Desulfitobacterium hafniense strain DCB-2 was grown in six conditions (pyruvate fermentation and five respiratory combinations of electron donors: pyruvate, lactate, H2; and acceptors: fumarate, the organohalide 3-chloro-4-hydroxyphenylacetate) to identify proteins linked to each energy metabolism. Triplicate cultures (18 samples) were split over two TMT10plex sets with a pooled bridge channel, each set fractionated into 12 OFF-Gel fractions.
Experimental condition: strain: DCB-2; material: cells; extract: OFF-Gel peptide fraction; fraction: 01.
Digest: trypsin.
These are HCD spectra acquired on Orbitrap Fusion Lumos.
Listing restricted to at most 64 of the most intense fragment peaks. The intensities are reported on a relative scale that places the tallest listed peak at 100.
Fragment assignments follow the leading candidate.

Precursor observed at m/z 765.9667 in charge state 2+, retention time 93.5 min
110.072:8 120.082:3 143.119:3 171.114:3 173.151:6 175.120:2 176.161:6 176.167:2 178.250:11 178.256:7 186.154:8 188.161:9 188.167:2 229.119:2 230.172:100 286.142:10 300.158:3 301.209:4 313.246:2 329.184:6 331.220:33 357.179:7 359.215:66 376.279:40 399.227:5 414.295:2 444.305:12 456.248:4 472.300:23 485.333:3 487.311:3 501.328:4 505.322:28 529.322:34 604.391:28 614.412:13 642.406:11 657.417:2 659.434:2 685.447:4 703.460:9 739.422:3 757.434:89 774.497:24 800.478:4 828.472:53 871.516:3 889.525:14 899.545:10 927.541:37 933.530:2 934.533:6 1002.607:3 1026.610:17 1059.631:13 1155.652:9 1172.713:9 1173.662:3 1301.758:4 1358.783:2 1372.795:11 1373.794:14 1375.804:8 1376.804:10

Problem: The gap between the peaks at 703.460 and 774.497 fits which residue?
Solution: The separation is 71.037, consistent with alanine (A) at residue mass 71.037.

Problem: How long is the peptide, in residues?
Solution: It contains 10 residues.

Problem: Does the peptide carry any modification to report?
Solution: Yes, the peptide bears a TMT 6/10/11-plex tag on the N-terminus and a TMT 6/10/11-plex tag on K10.

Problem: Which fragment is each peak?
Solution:
230.172: tag ion
757.434: b5+
359.215: b1+
828.472: b6+
376.279: y1+
927.541: b7+
529.322: b3+
331.220: a1+
505.322: y2+
604.391: y3+
774.497: y5+
472.300: b2+
1026.610: b8+
889.525: y6+
1059.631: y8+
614.412: a4+
444.305: a2+
642.406: b4+
286.142: internal-GLD
899.545: a7+
703.460: y4+
1155.652: b9+
1172.713: y9+
357.179: internal-GLDA
399.227: internal-LGLD
501.328: a3+
685.447: y4-H2O+
800.478: a6+
1002.607: y7+
171.114: internal-LG
143.119: internal-LG-CO
487.311: y2-H2O+
871.516: y6-H2O+
739.422: b5-H2O+
300.158: internal-LDA
229.119: internal-LD

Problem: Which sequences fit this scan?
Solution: (+229.16)-ELGLDAVVEK(+229.16) (secure, 99%)

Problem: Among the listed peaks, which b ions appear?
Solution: b1, b2, b3, b4, b5, b6, b7, b8 and b9.

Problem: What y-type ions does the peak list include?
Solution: y1, y2, y3, y4, y5, y6, y7, y8 and y9.

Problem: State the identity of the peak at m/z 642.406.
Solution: m/z 642.406: b4+, the first 4 residues (ELGL), charge 1+.

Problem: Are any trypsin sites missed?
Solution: No.